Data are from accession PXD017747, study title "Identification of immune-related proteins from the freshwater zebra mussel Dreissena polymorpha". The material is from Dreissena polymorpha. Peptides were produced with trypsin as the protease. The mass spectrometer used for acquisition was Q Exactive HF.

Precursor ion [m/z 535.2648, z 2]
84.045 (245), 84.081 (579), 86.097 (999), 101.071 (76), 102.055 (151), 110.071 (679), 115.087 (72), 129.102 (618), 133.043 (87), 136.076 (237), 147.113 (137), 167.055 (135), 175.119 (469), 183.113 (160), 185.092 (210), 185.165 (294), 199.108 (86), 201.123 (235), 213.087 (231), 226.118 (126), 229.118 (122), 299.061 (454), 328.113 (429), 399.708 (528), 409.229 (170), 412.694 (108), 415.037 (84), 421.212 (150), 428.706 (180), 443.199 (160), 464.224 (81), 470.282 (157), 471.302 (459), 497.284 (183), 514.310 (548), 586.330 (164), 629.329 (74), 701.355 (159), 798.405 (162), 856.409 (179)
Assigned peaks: none
Top hit: no reliable match